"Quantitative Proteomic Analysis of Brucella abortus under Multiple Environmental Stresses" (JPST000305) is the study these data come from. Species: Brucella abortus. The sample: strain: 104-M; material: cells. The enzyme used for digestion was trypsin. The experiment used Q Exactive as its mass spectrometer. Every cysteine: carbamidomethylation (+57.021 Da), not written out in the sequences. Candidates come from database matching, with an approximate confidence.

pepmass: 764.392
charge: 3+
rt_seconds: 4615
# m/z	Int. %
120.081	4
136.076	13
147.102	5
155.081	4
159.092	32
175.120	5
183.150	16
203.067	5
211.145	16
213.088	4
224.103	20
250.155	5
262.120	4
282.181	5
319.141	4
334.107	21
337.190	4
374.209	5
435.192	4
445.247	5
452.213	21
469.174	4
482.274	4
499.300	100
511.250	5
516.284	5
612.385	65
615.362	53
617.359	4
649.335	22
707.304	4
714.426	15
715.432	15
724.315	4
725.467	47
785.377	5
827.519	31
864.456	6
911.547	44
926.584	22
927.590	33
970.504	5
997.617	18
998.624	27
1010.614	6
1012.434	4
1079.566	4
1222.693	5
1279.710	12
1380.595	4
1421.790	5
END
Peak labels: 175.120 (y(1)), 499.300 (y(4)), 250.155 (y(4)++), 612.385 (y(5)), 725.467 (y(6)), 911.547 (y(7)), 1010.614 (y(8)), 1222.693 (y(10)), 1279.710 (y(11)), 1421.790 (y(13)), 203.067 (b(2)), 334.107 (b(3)), 707.304 (b(6)), 1012.434 (b(9)), 1380.595 (b(13)), 482.274 (y(4)-NH3), 155.081 (internal-GP), 183.150 (internal-PL-CO), 211.145 (internal-PL), 213.088 (internal-PD), 374.209 (internal-YPL), 445.247 (internal-PLYA), 516.284 (internal-PLYAA), 136.076 (imm. Y), 159.092 (imm. W)
Putative peptide: SDMYPLYAAGPDVWLLPVQR
Confidence: near certain, 99%
Runners-up: nothing close
PTMs: none
Theoretical neutral mass: 2290.1456 Da
From protein: D-aminopeptidase (dap, Q579G4)
Position in protein: 459-478
Taxon: Brucella abortus
Neutral mass: 2290.154 Da
Residues whose order the peaks leave open: S1-D2, Y4-L6, P11-D12, P17-Q19
Likely co-fragmented peptide: FNGPIAVLVPPVFR [z=2] - 262.120 (b(2)), 319.141 (b(3)), 615.362 (y(5)), 714.426 (y(6)), 827.519 (y(7)), 926.584 (y(8)), 997.617 (y(9))